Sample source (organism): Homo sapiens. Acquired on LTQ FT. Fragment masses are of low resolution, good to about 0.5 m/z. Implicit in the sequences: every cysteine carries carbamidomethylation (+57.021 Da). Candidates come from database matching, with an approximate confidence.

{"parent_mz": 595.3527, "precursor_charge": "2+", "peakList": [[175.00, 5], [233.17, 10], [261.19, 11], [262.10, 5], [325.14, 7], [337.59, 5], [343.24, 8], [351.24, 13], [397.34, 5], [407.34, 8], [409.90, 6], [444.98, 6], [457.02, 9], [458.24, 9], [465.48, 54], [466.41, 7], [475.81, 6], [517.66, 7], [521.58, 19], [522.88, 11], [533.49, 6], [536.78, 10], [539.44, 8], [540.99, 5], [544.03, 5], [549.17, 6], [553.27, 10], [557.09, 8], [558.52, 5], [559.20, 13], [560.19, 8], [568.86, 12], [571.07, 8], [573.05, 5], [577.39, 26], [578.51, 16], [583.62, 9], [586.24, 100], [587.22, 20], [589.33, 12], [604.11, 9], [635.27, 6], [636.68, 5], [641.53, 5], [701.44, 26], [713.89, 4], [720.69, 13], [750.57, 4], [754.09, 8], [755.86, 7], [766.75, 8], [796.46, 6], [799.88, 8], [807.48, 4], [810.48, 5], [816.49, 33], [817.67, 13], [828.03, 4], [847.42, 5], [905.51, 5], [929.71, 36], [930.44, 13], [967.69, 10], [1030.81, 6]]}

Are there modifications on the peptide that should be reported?
Yes, list oxidation on M1 and oxidation on P6.

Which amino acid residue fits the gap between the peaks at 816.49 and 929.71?
The residue mass of leucine or isoleucine (L/I) is 113.08, which matches the gap of 113.22.

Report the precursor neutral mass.
It comes to 1188.691 Da, via (m/z − 1.00728) × 2.

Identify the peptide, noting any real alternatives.
M[+15.9949]ILVLP[+15.9949]TKSR [98%]

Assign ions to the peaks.
y1 at 175.00; a2 at 233.17; b2 at 261.19; y8^2 at 465.48; y5 at 604.11; y7 at 816.49; y7 isotope at 817.67; y8 at 929.71

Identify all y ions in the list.
y1, y5, y7 and y8.

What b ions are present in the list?
b2.

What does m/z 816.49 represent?
The peak at m/z 816.49 is assigned to y7, which represents the last 7 residues (VLPTKSR), charge 1+.